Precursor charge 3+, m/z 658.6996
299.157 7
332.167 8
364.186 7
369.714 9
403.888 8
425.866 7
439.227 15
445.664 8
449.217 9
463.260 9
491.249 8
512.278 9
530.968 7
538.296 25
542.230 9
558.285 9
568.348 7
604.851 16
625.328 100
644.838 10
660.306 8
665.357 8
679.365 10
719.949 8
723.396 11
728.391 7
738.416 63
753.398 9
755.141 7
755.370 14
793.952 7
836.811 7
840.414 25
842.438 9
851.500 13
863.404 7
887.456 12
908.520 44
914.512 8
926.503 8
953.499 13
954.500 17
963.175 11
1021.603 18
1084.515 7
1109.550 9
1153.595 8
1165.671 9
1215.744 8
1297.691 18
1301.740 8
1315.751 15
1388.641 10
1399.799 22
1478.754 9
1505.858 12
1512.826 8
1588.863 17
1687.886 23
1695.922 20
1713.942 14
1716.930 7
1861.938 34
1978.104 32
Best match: FLWQHQLLGLLSVYTR - 99%
Cleavages seen: 10 of 15
Source protein: Integrator complex subunit 5 (Ints5, Q8CHT3)
Location: 495-510
Organism: Mus musculus
Observed mass: 1973.077 Da
Explained peaks: int(VYT) (364.186), y6^2 (369.714), y3 (439.227), y4 (538.296), y5 (625.328), y6 (738.416), b6 (840.414), y7 (851.500), y8 (908.520), b7 (953.499), y9 (1021.603), y12 (1399.799), y14-H2O (1695.922), y14 (1713.942)

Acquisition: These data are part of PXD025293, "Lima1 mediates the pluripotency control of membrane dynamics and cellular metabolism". Species of origin: Mus musculus. Sample conditions: treatment: proximity-dependent biotinylation of Lima1 interactors; extract: anti-biotin antibody enrichment of biotinylated peptides. For digestion, trypsin was used. Instrument for these spectra: timsTOF Pro. Fragments with a clear isotope pattern were recalculated as singly charged ions.